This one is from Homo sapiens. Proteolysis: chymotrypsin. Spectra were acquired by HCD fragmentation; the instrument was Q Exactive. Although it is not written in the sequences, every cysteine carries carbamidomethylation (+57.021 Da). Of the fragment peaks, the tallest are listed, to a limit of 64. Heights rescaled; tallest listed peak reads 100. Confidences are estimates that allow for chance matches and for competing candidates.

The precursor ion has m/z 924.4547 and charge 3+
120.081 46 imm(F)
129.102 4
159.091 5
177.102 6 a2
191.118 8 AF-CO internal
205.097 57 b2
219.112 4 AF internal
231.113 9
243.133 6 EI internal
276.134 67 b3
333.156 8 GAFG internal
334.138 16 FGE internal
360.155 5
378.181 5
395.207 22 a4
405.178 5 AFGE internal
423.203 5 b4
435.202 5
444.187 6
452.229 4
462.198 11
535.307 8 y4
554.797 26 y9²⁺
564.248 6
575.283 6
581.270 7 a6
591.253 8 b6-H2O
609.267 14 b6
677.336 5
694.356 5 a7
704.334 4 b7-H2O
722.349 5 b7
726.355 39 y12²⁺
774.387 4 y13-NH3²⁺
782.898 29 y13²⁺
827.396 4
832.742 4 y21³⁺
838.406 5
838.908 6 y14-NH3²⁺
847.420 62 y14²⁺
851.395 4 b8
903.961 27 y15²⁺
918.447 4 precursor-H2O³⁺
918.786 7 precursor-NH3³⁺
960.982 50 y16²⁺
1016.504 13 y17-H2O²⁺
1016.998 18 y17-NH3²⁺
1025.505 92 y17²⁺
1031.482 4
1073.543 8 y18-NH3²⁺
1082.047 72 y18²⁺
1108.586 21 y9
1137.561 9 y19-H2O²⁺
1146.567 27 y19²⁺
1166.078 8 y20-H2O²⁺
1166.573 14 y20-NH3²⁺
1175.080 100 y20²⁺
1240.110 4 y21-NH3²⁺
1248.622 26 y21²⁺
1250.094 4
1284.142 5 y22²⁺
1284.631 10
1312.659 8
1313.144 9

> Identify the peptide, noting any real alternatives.
FGAFGEIENIELPMDTKTNERRGF
Certainty: 99%